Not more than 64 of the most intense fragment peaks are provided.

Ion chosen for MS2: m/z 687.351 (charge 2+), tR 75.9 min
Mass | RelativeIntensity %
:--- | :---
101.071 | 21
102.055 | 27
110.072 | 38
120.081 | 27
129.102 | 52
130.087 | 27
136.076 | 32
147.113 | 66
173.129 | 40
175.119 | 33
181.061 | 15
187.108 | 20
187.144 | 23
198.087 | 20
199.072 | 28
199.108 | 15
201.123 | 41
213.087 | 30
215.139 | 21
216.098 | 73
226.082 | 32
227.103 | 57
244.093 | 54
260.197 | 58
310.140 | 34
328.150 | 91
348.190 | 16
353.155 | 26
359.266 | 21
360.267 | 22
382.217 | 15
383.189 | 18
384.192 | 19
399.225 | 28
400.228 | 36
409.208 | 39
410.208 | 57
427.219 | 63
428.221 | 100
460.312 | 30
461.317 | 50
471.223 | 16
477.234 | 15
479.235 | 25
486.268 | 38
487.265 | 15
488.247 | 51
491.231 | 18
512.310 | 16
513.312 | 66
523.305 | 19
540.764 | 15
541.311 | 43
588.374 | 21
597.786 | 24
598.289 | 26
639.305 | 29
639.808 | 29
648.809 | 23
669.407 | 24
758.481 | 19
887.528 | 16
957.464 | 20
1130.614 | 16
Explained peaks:
147.11	y1 +K
260.20	y2 +I
588.37	y5 +NTI
758.48	y7 +AV
887.53	y8 +E
1130.61	y10 +DQ
244.09	b2 +NE
129.10	y1-H2O
130.09	y1-NH3
226.08	b2-H2O
216.10	a2
101.07	Imm-Q
102.06	Imm-E
Candidate: NEDQEAVNTIIK, firm, 99%
PTMs: none
Matched intensity: 23%
Measured neutral mass: 1372.687 Da
Residues whose order the peaks leave open: N1-E2, D3-Q4, A6-V7, N8-I10

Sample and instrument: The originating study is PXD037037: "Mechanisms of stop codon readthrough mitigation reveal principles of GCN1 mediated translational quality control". Species listed for the study: Caenorhabditis elegans and Homo sapiens. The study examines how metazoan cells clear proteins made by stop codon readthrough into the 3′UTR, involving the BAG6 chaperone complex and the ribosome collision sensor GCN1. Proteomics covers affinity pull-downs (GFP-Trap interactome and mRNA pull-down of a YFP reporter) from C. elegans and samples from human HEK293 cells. Enzymatic digestion was performed using trypsin. Mass spectrometer Q Exactive HF, fragmentation HCD.